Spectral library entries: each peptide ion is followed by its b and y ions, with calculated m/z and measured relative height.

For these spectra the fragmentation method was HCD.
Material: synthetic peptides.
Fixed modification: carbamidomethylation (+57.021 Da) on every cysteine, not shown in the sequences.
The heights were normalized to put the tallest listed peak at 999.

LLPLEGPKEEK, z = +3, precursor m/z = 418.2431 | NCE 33
147.113	363	y1
227.175	271	b2
276.155	226	y2
344.187	83	y6^2
405.198	74	y3
408.709	102	y7^2
465.251	322	y8^2
513.777	999	y9^2
533.293	52	y4
630.346	171	y5
687.367	507	y6
816.410	705	y7
929.494	509	y8

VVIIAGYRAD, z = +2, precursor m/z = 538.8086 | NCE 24
134.045	11	y1
199.144	999	b2
205.082	29	y2
312.228	731	b3
326.656	8	y6^2
361.183	37	y3
383.198	41	y7^2
425.312	186	b4
436.771	20	b8^2
439.740	274	y8^2
472.290	11	b9^2
489.274	12	y9^2
496.349	122	b5
524.246	68	y4
553.371	15	b6
581.268	579	y5
652.305	762	y6
716.434	3	b7
765.389	438	y7
872.535	14	b8
878.473	391	y8
943.572	3	b9
977.541	19	y9

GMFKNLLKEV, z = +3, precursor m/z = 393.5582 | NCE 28
118.086	774	y1
189.069	328	b2
375.224	999	y3
422.269	503	y7^2
488.308	551	y4
495.803	913	y8^2
578.276	350	b5
691.360	251	b6
715.435	771	y6

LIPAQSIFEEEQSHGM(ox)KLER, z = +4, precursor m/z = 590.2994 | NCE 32
175.119	673	y1
227.175	167	b2
304.162	156	y2
417.246	174	y3
443.732	303	y7^2
487.248	350	y8^2
545.341	142	y4
551.277	258	y9^2
610.356	165	b6
615.798	327	y10^2
680.320	509	y11^2
692.376	80	y5
744.841	450	y12^2
749.397	335	y6
818.375	999	y13^2
874.917	194	y14^2
918.433	783	y15^2
973.488	204	y8
982.463	163	y16^2
1066.507	102	y18^2

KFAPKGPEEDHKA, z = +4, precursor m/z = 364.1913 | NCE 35
178.108	404	y3^2
218.150	793	y2
235.622	217	y4^2
275.796	410	y7^3
276.171	78	b2
294.803	102	y8^3
300.143	49	y5^2
315.192	58	b6^2
347.208	303	b3
355.209	999	y3
363.719	74	b7^2
364.664	87	y6^2
369.852	312	y10^3
413.190	517	y7^2
428.240	77	b8^2
441.701	448	y8^2
444.261	186	b4
470.236	310	y4
505.749	222	y9^2
554.275	569	y10^2
589.794	200	y11^2
599.278	285	y5
728.321	384	y6
825.374	87	y7
882.395	499	y8

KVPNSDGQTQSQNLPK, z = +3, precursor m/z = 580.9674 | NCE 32
147.113	360	y1
228.171	367	b2
244.166	999	y2
357.250	102	y3
413.706	42	b8^2
464.230	54	b9^2
471.293	102	y4
599.351	105	y5
641.325	93	b6
686.383	826	y6
698.347	85	b7
757.366	322	y14^2
814.442	231	y7
826.405	191	b8
915.489	231	y8
927.453	71	b9

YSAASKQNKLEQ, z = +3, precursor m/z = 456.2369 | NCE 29
147.076	190	y1
251.103	244	b2
276.119	71	y2
322.140	15	b3
389.203	31	y3
393.177	9	b4
444.251	57	y7^2
487.767	182	y8^2
517.298	41	y4
523.285	265	y9^2
546.296	12	b10^2
558.804	698	y10^2
602.320	999	y11^2
610.817	9	b11^2
631.341	80	y5
759.400	99	y6
887.495	41	y7
974.527	50	y8
1045.564	30	y9

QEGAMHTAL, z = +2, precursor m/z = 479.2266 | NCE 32
132.102	999	y1
203.139	394	y2
258.108	256	b2
304.187	129	y3
327.637	140	b6^2
350.676	49	y7^2
378.161	69	b7^2
386.167	35	b4
413.679	132	b8^2
441.246	537	y4
572.286	457	y5
643.323	136	y6
654.266	55	b6
700.345	792	y7
829.387	115	y8

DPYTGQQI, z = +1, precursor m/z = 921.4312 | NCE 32
132.102	72	y1
213.087	586	b2
260.160	395	y2
376.150	999	b3
388.219	75	y3
445.241	38	y4
477.198	830	b4
534.219	319	b5
546.288	152	y5
662.278	574	b6
790.337	256	b7
806.404	61	y7

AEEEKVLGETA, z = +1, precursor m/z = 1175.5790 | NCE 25
587.267	220	b5
686.336	721	b6
799.420	999	b7
846.457	132	y8
856.441	268	b8
975.499	116	y9
985.484	759	b9
1086.531	416	b10

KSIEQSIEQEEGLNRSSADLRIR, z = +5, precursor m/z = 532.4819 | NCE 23
175.119	30	y1
222.656	23	y3^2
279.198	233	y4^2
288.203	21	y2
337.179	63	b6^2
393.721	28	b7^2
453.260	82	y12^3
458.261	91	b4
496.274	185	y13^3
539.289	342	y14^3
581.975	524	y15^3
586.320	87	b5
624.989	999	y16^3
662.684	116	y17^3
673.352	257	b6
691.694	60	y18^3
786.436	101	b7
915.478	38	b8

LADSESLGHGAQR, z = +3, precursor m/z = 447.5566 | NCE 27
175.119	35	y1
185.128	234	b2
284.651	40	y5^2
300.155	45	b3
303.178	15	y2
313.162	45	y6^2
369.704	43	y7^2
374.215	27	y3
387.187	9	b4
413.220	138	y8^2
431.236	158	y4
477.741	100	y9^2
521.257	337	y10^2
568.295	108	y5
578.771	999	y11^2
603.262	9	b6
614.289	734	y12^2
625.316	307	y6
738.401	79	y7
825.433	114	y8
954.475	23	y9
1041.507	11	y10

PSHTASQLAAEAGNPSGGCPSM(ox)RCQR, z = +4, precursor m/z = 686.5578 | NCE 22
355.167	80	b7^2
411.709	202	b8^2
447.227	374	b9^2
470.201	212	y12^3
482.746	230	b10^2
494.236	27	b5
508.215	73	y13^3
547.267	487	b11^2
550.901	37	y15^3
581.268	28	b6
582.786	309	b12^2
593.916	36	y16^3
611.297	137	b13^2
612.755	58	y10^2
617.595	113	y17^3
641.274	30	y18^3
656.271	62	y11^2
668.318	318	b14^2
704.798	999	y12^2
709.326	96	b7
761.819	219	y13^2
790.330	719	y14^2
822.410	77	b8
825.848	399	y15^2
890.370	238	y16^2
893.448	112	b9
925.888	284	y17^2
961.407	97	y18^2
964.485	72	b10
1335.629	32	b14